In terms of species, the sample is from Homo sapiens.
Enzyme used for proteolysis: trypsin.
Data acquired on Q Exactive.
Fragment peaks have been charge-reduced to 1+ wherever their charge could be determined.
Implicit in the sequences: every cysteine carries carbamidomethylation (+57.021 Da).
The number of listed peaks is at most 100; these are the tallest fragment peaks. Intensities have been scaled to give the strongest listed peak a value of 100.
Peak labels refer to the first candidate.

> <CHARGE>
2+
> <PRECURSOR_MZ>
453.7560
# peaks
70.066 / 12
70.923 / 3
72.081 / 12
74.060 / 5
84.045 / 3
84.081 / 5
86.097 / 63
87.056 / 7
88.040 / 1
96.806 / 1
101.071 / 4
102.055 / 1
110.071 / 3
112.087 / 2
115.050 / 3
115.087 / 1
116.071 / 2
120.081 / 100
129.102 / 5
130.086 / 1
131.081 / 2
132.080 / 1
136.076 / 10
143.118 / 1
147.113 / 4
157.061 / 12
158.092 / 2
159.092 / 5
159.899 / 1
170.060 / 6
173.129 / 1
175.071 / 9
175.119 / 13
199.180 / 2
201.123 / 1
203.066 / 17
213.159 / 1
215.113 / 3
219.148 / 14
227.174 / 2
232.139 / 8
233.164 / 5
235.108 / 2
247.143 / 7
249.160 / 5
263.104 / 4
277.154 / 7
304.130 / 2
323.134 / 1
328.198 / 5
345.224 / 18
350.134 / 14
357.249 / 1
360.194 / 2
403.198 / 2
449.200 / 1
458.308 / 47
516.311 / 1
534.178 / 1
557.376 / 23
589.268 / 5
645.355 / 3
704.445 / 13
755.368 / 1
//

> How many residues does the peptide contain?
Residue count: 8.

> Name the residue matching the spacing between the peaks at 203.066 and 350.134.
Measured gap 147.068 versus residue mass 147.068: a match to phenylalanine (F).

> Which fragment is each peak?
y1	175.119
y2	232.139
y3	345.224
y4	458.308
y5	557.376
y6	704.445
b2	203.066
b3	350.134
b4	449.200
y1-NH3	158.092
y2-NH3	215.113
y3-NH3	328.198
a2	175.071
int(IL-CO)	199.180
int(VI)	213.159
int(FV-CO)	219.148
int(IL)	227.174
int(DF-CO)	235.108
int(FV)	247.143
int(DF)	263.104
Imm-V	72.081
Imm-L/I	86.097
Imm-D	88.040
Imm-R-NH3	112.087
Imm-F	120.081

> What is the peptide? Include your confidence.
SDFVILGR
Confidence: almost certain, 99%

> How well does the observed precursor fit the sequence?
From the calculated m/z, 453.7558, an error of +0.4 ppm follows.

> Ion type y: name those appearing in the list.
y1, y2, y3, y4, y5 and y6.

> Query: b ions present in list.
b2, b3 and b4.